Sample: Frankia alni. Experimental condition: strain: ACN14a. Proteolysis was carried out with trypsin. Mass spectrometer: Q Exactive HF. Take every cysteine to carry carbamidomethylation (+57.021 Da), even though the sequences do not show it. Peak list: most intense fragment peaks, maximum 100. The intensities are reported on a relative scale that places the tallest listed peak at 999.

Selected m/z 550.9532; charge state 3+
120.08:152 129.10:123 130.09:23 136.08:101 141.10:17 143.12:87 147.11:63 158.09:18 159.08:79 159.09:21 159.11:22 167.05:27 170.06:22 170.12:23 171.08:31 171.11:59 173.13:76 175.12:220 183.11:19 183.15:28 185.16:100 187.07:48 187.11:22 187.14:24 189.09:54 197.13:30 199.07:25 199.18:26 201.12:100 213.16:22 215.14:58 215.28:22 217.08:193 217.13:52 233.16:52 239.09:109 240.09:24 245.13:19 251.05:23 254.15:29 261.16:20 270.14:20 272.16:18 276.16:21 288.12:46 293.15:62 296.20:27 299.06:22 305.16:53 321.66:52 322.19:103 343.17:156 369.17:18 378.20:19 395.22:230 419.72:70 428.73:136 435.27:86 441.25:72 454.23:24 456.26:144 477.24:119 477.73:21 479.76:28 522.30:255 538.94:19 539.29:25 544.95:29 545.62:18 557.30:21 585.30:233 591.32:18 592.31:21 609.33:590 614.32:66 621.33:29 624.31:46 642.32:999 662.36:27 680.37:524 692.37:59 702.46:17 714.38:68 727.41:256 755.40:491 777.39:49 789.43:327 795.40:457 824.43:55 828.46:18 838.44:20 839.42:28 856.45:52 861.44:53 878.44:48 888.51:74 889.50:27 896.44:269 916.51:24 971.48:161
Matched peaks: y1 +R = 175.12, y2 +F = 322.19, y3 +L = 435.27, y4 +S = 522.30, y5 +S = 609.33, y6 +A = 680.37, y7 +D = 795.40, y8 +T = 896.44, b3 +RAD = 343.17, b4 +I = 456.26, b5 +E = 585.30, b5++ = 293.15, b6 +G = 642.32, b6++ = 321.66, b7 +L = 755.40, b7++ = 378.20, b8 +T = 856.45, b8++ = 428.73, b9 +D = 971.48, y1-NH3 = 158.09, y2-NH3 = 305.16, y5-H2O = 591.32, y5-NH3 = 592.31, y6-H2O = 662.36, y7-H2O = 777.39, y8-H2O = 878.44, b6-H2O = 624.31, b8-H2O = 838.44, b8-NH3 = 839.42, b8-H2O++ = 419.72, b9-H2O++ = 477.24, b9-NH3++ = 477.73, a5 = 557.30, a6 = 614.32, a7 = 727.41, a8 = 828.46, precursor-H2O+++ = 544.95, int GL-CO = 143.12, int AS = 159.08, int GL = 171.11, int SL-CO = 173.13, int SL-H2O = 183.11, int AD = 187.07, int LT-CO = 187.14, int TD-CO = 189.09, int LT-H2O = 197.13, int TD-H2O = 199.07, int SL = 201.12, int LT = 215.14, int TD = 217.08, int LF-CO = 233.16, int GLT-H2O = 254.15, int LF = 261.16, int GLT = 272.16, int TDA = 288.12, imm(F) = 120.08
Sequence: RADIEGLTDASSLFR
Chance of being right: 0.99
Runners-up: n/a
PTMs: none | Calculated monoisotopic mass: 1649.8373 Da | Precursor mass error: +0.3 ppm | Matched intensity: 77% | Cleavages seen: 12 of 14 | Protein match: Rubrerythrin (Rr) (FRAAL5116, Q0RFI7) | Location: 33-47 | Species: Frankia alni | Order taken from the database: R1-D3